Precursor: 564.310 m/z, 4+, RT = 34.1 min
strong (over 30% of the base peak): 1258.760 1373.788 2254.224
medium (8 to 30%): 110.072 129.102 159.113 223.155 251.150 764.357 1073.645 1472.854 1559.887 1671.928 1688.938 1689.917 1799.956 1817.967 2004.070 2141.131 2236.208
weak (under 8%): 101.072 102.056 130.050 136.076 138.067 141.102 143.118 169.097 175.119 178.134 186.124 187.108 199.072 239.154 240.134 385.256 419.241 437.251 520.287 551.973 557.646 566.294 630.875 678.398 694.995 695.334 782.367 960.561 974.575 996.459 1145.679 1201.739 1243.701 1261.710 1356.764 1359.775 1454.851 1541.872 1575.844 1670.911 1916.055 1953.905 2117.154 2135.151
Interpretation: HISVEESVDGKVVSSRKREI 99%
Elemental formula: C95H164N30O33; Explained intensity: 76%; From protein: Keratin, type I cytoskeletal 15 (Krt15, Q61414); Organism: Mus musculus
Peaks accounted for: y8 at 974.575; y9 at 1073.645; y10 at 1201.739; y11 at 1258.760; y12 at 1373.788; y13 at 1472.854; y14 at 1559.887; y15 at 1688.938; y16 at 1817.967; y18 at 2004.070; y19 at 2117.154; b2 at 251.150; b4 at 437.251; b5 at 566.294; b6 at 695.334; b7 at 782.367; b9 at 996.459; y12-NH3 at 1356.764; y12-H2O++ at 678.398; y13-H2O at 1454.851; y14-H2O at 1541.872; y15-H2O at 1670.911; y16-H2O at 1799.956; b4-H2O at 419.241; b7-H2O at 764.357; a2 at 223.155; parent at 2254.224; int(SV-CO) at 159.113; int(SV-H2O) at 169.097; int(GK) at 186.124; int(SV) at 187.108; Imm-E at 102.056; Imm-H at 110.072

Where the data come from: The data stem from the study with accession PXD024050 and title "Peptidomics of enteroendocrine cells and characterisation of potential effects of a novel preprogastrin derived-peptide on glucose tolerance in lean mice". Source species: Mus musculus. The peptides under study were measured in the absence of a protease digestion step. The mass spectrometer was Q Exactive.